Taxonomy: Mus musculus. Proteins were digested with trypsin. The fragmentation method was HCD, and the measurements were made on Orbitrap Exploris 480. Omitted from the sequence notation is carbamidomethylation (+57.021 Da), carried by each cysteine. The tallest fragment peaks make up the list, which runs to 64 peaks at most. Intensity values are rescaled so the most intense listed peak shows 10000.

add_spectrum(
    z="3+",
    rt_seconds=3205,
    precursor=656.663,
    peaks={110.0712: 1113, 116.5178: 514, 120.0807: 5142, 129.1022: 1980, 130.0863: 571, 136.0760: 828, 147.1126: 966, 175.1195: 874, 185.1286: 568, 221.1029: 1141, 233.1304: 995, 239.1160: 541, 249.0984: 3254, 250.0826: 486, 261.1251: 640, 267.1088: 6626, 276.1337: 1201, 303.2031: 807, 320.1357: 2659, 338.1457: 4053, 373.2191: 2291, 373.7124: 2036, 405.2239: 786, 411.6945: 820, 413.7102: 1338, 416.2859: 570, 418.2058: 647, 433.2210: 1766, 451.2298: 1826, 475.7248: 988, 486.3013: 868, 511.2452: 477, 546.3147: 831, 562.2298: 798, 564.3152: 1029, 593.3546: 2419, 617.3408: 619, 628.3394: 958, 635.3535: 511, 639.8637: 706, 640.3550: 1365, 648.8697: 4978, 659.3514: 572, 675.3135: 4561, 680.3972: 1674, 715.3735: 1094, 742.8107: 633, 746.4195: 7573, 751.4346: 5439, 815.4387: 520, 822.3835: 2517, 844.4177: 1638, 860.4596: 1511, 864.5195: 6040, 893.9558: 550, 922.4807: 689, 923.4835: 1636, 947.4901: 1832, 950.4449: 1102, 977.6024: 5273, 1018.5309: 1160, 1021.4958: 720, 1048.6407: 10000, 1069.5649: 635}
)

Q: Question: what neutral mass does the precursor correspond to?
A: Subtract 1.00728 from the m/z and multiply the result by 3: 1966.967 Da.

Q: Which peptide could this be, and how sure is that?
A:
  KCASDIFQASNPYLPTR (0.99)

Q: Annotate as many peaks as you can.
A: 120.08 immonium F; 136.08 immonium Y; 175.12 y1; 373.22 y3; 373.71 y6^2; 411.69 b7^2; 475.72 b8^2; 486.30 y4; 511.25 b9^2; 562.23 b5; 675.31 b6; 746.42 y6; 822.38 b7; 860.46 y7; 947.49 y8; 950.44 b8; 1018.53 y9